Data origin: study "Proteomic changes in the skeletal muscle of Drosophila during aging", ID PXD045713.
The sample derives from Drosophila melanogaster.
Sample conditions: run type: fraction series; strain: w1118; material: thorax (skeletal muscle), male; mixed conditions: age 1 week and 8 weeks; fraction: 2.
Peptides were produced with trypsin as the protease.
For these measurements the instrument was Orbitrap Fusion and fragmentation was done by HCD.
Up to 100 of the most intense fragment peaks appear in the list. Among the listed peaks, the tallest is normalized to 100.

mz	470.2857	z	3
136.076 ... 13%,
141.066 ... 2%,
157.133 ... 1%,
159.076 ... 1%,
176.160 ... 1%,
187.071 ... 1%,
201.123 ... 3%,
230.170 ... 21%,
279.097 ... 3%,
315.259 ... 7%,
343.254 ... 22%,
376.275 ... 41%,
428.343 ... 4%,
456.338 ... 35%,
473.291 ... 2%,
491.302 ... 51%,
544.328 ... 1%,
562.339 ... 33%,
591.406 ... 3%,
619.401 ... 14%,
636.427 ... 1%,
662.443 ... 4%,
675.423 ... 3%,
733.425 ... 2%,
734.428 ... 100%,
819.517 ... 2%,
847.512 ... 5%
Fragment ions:
  376.28 y1 +K[TMT6plex]
  491.30 y2 +D
  562.34 y3 +A
  675.42 y4 +L
  343.25 b1 +[TMT6plex]-L
  456.34 b2 +L
  619.40 b3 +Y
  734.43 b4 +D
  847.51 b5 +L
  473.29 y2-H2O
  544.33 y3-H2O
  315.26 a1
  428.34 a2
  591.41 a3
  819.52 a5
  159.08 int. AD-CO
  187.07 int. AD
  279.10 int. YD
  136.08 immonium Y
  230.17 cleaved tag
Putative peptide: [TMT6plex]-LLYDLADK[TMT6plex] 0.99
Mods: a TMT 6/10/11-plex tag on the N-terminus and a TMT 6/10/11-plex tag on K8
Formula: C60[13C]8H111N11[15N]2O18
Error: -1.9 ppm
Explained intensity: 96%
Bond coverage: 7 of 7
From protein: LD07532p (wal, Q7KLW5)
Position in protein: 243-250
Neutral mass: 1407.835 Da